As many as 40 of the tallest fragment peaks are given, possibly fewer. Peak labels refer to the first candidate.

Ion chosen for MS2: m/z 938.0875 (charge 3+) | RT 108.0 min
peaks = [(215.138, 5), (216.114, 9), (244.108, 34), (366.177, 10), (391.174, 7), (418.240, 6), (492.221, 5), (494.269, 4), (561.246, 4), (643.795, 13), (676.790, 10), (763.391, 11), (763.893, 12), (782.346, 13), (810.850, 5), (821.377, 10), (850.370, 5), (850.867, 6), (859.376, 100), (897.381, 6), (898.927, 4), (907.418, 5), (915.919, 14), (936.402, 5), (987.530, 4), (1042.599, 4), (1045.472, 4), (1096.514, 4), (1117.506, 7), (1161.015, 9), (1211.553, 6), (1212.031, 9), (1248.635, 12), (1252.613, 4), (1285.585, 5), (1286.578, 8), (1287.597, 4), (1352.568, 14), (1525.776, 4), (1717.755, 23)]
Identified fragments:
y3+: 418.240
y8+: 821.377
y9+: 936.402
y13+: 1352.568
y13++: 676.790
y15++: 782.346
y16++: 810.850
y17+: 1717.755
y17++: 859.376
y18++: 915.919
y21++: 1045.472
y23++: 1117.506
y24++: 1161.015
y25++: 1211.553
b2+: 244.108
b3+: 391.174
b4+: 492.221
y17-H2O++: 850.370
y17-NH3++: 850.867
y18-NH3++: 907.418
b5-H2O+: 561.246
a2+: 216.114
internal PGPN: 366.177
Peptide call: GWFTSGSSTALPGPNPSTMDSGSGDKDR (0.90)
Mods: none | Theoretical neutral mass: 2811.2406 Da | Error: +0.0 ppm | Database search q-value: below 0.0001 | Protein's organism: Homo sapiens | Observed mass: 2811.241 Da | Order not fixed by the main ion series: G1-W2, G6-S7, S8-A10, P14-N15, P16-M19, S21-D25, K26-R28

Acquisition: The study covers Homo sapiens and Mus musculus. The protein sample was treated with trypsin for digestion. What were the spectra measured on? Q Exactive.